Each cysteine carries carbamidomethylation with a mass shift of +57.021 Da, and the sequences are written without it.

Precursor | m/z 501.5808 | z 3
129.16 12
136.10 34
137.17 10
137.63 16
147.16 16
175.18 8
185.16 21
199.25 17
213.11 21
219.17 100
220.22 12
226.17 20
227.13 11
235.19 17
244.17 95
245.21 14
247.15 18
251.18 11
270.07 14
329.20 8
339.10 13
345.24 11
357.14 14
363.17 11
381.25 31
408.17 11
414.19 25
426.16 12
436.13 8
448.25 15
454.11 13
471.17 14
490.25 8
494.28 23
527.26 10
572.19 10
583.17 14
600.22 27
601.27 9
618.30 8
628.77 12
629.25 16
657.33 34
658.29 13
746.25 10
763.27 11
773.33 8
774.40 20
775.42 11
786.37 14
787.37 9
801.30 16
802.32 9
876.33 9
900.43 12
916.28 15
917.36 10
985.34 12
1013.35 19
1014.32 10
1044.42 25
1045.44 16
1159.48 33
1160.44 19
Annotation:
147.16 → y1 +K
244.17 → y2 +P
381.25 → y3 +H
494.28 → y4 +L
657.33 → y5 +Y
329.20 → y5^2
786.37 → y6 +E
900.43 → y7 +N
1044.42 → y9 +GS
1159.48 → y10 +D
629.25 → y11^2 +P
247.15 → b2 +VF
226.17 → y2-H2O
363.17 → y3-H2O
219.17 → a2
136.10 → imm Y
658.29 → y5 iso1
787.37 → y6 iso1
1045.44 → y9 iso1
1160.44 → y10 iso1
Peptide: VFPDGSNEYLHPK
Reliability: 99%
Modified residues: none; Mass error: +0.3 ppm; Matched intensity: 49%; Cleavages seen: 10 of 12; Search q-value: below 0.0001; Source protein: Photosystem I reaction center subunit II (Tery_3791, Q10Y37); Stretches of unproven order: V1-F2, G5-S6

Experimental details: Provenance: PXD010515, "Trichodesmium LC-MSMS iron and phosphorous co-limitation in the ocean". Source species: Trichodesmium erythraeum IMS101. Sample conditions: strain: IMS101. The proteins were cleaved with trypsin. Instrument: Orbitrap Fusion. Fragment m/z values are accurate only to about 0.5.